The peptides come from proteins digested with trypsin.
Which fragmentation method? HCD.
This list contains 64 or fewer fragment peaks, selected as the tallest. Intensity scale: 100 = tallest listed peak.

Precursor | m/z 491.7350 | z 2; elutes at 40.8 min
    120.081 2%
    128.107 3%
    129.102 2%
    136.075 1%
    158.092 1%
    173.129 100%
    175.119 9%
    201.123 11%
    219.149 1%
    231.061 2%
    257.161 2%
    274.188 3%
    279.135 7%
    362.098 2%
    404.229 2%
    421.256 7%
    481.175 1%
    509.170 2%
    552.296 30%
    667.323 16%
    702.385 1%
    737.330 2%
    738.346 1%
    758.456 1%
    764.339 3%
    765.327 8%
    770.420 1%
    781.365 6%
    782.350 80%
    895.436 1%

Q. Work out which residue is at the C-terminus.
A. Arginine, i.e. R.

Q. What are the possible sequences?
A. SLN(+0.98)DMFVR
Reliability: confident

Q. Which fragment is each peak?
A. 173.13 (a2), 782.35 (y6), 552.30 (y4), 667.32 (y5), 201.12 (b2), 175.12 (y1), 765.33 (y6-NH3), 421.26 (y3), 764.34 (y6-H2O), 274.19 (y2), 257.16 (y2-NH3), 509.17 (internal N(+0.98)DMF), 404.23 (y3-NH3), 231.06 (internal N(+0.98)D), 120.08 (F immonium), 158.09 (y1-NH3), 895.44 (y7)

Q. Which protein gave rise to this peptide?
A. Glypican-6 (GPC6, Q9Y625), residues 119 to 126.

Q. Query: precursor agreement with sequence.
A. m/z calculated: 491.7368. Resulting error: -3.6 ppm.

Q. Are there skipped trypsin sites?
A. None.